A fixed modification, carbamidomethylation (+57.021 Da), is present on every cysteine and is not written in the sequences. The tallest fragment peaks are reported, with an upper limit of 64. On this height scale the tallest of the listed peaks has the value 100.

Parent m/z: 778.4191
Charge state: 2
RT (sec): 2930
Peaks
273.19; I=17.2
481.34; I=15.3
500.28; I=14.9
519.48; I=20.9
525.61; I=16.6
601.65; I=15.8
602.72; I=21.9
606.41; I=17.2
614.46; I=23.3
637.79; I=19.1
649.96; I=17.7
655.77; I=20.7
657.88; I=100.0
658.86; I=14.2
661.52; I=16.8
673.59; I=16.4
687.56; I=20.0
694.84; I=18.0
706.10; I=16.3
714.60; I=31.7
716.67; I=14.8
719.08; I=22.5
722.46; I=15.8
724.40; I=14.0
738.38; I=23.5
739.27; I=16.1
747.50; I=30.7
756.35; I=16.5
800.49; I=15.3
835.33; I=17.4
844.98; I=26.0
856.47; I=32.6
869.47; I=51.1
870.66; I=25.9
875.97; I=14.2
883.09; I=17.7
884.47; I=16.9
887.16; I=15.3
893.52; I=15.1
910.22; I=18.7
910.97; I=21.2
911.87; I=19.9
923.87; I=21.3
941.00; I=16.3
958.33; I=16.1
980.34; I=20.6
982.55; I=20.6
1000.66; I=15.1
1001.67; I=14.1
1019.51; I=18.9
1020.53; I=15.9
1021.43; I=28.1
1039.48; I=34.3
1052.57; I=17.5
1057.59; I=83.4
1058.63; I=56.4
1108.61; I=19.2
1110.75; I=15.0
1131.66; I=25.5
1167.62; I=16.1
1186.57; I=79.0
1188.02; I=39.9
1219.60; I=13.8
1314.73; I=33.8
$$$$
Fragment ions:
mz,ion
756.35,y6
869.47,y7
1057.59,y9
1186.57,y10
1314.73,y11
657.88,y11++
714.60,y12++
687.56,b6
800.49,b7
1000.66,b9
1131.66,b10
738.38,y6-H2O
481.34,b4-H2O
982.55,y8-H2O or b9-H2O
870.66,y7 isotope
1058.63,y9 isotope
Candidates, best first: {"KLKEGMLSIMSYR": "99%"}
Mass error: -1.6 ppm
Intensity explained: 40%
Bonds covered: 8 of 12
Neutral mass: 1554.824 Da

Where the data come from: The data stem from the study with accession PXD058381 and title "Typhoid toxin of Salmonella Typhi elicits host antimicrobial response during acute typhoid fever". This one is from Homo sapiens. Conditions of this sample: material: blood plasma, immunodepleted of 14 abundant proteins. Enzymatic digestion was performed using trypsin. How were the spectra acquired? On LTQ Orbitrap Elite, using CID. Expect fragment mass errors of up to 0.5 m/z.